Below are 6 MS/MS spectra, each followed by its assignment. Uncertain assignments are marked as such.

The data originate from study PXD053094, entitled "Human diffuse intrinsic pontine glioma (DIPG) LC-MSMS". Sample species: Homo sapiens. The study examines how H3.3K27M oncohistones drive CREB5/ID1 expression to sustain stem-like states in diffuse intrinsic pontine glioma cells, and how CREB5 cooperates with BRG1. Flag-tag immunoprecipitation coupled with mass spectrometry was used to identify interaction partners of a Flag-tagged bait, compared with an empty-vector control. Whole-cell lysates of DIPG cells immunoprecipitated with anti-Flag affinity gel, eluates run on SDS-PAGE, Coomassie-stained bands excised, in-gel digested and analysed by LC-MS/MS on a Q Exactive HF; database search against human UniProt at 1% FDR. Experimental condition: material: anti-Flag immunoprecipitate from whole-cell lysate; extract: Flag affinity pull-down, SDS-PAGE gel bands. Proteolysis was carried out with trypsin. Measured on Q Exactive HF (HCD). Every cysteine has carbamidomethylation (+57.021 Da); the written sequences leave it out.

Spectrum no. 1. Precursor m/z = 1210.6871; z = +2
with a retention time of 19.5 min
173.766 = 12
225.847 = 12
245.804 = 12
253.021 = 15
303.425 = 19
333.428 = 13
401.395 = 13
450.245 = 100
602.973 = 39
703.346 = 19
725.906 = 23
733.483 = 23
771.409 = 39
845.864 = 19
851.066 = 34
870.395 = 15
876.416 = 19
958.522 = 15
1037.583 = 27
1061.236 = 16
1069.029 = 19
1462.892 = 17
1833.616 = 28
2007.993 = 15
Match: not identified
Neutral mass: 2419.360 Da

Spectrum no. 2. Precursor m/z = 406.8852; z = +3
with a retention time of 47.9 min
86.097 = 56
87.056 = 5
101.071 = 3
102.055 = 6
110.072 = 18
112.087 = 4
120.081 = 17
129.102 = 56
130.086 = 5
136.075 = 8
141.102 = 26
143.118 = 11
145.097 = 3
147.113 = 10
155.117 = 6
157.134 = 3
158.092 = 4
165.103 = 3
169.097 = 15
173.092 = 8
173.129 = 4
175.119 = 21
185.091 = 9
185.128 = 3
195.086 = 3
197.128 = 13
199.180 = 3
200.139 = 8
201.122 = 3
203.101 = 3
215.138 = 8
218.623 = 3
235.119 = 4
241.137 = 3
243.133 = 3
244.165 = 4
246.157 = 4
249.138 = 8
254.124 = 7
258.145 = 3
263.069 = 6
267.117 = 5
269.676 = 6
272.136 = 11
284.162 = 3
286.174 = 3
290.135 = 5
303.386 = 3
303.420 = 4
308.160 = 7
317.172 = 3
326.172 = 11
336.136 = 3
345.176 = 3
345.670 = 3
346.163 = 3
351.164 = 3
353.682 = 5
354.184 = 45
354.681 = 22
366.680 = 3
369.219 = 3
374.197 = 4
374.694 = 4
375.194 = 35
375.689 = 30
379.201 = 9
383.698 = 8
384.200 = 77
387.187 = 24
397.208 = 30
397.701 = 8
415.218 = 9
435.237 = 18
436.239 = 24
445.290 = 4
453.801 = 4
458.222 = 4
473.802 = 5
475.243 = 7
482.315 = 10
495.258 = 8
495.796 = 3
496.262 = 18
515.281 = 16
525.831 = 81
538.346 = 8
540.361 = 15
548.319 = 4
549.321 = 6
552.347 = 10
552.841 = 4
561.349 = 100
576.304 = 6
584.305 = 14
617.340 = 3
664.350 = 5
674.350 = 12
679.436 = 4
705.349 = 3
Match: no reliable match
Neutral mass: 1217.634 Da

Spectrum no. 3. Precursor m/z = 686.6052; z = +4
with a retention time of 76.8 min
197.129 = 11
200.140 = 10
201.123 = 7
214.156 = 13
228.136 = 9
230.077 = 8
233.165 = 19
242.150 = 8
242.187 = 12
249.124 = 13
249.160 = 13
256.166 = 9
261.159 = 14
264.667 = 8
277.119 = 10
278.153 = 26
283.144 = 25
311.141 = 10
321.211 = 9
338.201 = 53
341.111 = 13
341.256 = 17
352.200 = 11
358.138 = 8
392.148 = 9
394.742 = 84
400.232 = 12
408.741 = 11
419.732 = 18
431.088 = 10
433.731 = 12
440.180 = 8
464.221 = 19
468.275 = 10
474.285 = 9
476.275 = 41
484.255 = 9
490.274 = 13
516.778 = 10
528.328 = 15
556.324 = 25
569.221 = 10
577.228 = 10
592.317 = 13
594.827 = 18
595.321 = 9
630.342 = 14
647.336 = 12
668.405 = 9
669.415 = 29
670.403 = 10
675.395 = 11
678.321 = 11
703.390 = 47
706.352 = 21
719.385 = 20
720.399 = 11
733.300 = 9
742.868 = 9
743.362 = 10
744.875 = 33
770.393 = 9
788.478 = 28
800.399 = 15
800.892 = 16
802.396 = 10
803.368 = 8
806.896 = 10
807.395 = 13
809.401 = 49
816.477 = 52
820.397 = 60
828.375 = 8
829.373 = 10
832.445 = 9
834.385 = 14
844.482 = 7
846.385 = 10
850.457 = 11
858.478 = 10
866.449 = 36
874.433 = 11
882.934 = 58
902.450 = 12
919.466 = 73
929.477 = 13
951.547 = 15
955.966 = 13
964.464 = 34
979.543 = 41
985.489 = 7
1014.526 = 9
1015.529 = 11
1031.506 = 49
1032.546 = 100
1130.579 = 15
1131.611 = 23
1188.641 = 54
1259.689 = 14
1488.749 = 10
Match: no reliable match
Neutral mass: 2742.392 Da

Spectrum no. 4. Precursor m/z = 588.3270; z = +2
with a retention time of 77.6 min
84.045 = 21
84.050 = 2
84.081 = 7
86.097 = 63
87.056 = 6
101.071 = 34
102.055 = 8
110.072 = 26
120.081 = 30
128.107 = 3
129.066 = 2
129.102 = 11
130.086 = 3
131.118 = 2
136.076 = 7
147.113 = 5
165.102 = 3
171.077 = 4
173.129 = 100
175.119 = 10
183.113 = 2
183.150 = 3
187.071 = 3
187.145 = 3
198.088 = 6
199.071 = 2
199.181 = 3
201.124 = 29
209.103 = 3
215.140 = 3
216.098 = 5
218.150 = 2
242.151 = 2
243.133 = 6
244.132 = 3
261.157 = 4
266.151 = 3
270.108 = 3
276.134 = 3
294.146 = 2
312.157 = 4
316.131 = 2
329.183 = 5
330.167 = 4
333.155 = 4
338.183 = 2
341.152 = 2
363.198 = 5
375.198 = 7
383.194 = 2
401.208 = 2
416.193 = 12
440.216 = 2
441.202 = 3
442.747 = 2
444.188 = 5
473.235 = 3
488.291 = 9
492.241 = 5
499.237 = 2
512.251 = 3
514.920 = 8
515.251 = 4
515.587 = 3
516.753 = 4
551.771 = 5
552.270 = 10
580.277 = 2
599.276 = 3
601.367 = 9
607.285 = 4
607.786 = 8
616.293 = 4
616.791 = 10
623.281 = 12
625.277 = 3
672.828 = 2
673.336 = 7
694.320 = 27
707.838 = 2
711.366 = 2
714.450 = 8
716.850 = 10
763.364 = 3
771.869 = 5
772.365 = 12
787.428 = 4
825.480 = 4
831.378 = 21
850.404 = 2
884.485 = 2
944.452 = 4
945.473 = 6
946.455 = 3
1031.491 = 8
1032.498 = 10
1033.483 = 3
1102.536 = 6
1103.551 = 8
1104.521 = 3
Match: EGFQLLLNNK 95%
Explained intensity: 31%
Neutral mass: 1174.639 Da
Peak identities: immonium E-H2O at 84.045, immonium K-NH3 at 84.081, immonium L/I at 86.097, immonium N at 87.056, immonium Q at 101.071, a1 at 102.055, immonium F at 120.081, y1-H2O at 129.102, y1-NH3 at 130.086, y1 at 147.113, b2 at 187.071, y2-NH3 at 244.132, y2 at 261.157, b3-H2O at 316.131, int(GFQ) at 333.155, y3 at 375.198, b4-H2O at 444.188, y5 at 601.367, y6 at 714.450, y7-NH3 at 825.480

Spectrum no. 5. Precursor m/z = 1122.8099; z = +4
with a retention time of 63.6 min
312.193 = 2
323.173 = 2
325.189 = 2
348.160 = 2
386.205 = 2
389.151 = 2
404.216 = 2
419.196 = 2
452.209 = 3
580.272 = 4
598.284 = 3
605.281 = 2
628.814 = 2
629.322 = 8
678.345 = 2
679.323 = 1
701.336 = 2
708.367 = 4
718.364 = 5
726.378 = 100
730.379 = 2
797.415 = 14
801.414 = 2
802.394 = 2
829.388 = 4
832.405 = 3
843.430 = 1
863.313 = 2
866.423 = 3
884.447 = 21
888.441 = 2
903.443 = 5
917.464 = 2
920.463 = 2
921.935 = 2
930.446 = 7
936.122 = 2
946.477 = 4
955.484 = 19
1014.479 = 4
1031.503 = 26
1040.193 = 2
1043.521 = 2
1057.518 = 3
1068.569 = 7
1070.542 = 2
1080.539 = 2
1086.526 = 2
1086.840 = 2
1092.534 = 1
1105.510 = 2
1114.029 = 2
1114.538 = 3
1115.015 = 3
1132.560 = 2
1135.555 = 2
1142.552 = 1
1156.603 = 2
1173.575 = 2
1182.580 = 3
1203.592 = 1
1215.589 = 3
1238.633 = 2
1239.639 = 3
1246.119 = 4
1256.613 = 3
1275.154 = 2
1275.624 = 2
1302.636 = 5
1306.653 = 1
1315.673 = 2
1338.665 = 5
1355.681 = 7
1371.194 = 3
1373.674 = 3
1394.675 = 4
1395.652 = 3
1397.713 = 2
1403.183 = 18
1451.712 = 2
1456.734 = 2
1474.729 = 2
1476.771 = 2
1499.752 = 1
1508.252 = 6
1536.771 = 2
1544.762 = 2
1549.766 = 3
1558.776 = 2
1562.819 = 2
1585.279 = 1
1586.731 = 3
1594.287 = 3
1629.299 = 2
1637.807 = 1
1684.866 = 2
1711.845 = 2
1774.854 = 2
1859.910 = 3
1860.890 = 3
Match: unassigned
Neutral mass: 4487.210 Da

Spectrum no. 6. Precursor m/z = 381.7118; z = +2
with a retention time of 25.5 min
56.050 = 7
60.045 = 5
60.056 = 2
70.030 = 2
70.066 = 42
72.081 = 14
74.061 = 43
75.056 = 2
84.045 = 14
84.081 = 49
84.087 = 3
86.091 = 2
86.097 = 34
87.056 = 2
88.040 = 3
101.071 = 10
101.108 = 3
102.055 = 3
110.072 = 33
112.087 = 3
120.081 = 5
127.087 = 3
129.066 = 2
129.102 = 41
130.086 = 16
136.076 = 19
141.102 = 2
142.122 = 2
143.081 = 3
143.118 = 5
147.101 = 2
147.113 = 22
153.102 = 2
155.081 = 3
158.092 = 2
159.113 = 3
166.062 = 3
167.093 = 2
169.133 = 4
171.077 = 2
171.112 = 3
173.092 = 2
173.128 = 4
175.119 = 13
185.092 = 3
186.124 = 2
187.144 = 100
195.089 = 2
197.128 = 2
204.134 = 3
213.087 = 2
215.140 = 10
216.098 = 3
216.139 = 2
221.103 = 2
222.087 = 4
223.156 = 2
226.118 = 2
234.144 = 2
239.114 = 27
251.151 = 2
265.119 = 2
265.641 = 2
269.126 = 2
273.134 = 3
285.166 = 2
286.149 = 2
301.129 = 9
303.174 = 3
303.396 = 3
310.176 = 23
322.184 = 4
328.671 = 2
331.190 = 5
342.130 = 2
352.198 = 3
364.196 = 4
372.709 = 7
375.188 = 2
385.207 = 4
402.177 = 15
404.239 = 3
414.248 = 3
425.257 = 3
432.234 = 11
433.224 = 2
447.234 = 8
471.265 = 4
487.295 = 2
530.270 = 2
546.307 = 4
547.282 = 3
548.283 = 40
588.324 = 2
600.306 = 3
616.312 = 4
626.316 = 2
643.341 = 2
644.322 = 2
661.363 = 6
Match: unassigned
Neutral mass: 761.409 Da